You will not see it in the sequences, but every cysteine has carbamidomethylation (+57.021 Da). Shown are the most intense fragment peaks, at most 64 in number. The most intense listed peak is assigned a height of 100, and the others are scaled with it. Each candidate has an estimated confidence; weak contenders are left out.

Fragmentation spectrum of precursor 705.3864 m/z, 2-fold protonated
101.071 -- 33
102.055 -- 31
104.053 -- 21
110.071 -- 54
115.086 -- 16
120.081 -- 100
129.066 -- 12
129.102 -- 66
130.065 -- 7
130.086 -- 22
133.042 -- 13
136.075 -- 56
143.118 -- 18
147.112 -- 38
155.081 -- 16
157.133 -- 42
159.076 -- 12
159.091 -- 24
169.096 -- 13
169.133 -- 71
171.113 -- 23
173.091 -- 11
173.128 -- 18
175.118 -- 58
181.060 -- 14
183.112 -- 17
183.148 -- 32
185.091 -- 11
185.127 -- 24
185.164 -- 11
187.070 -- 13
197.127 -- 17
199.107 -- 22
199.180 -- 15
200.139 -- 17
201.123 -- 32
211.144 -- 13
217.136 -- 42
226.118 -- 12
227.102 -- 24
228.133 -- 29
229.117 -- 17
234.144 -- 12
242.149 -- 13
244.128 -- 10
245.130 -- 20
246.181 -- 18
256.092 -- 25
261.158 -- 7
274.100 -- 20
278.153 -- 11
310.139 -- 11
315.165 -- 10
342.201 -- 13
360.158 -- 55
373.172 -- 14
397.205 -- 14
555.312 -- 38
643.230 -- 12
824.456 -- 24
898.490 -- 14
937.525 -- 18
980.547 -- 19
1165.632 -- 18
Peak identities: 147.112: y1; 234.144: y2; 397.205: y3; 824.456: y7; 937.525: y8; 1165.632: y10; 245.130: b2; 360.158: b3; 129.102: y1-H2O; 130.086: y1-NH3; 217.136: a2; 315.165: internal-INS; 342.201: internal-DII; 104.053: imm M; 136.075: imm Y
Proposed peptide: LMDIIINSLYSK
Estimated probability: 99%
Modified residues: none | Elemental formula: C64H108N14O19S | Theoretical neutral mass: 1408.7636 Da | Mass error: -3.8 ppm | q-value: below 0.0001 | Organism: Phaeocystis antarctica | Neutral mass: 1408.758 Da | Residues whose order the peaks leave open: L1-M2, I6-L9

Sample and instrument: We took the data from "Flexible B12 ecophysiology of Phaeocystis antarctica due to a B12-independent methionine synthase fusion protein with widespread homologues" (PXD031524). Sampled organism(s): Phaeocystis antarctica. The proteins had been digested by trypsin. The mass spectrometer was Q Exactive.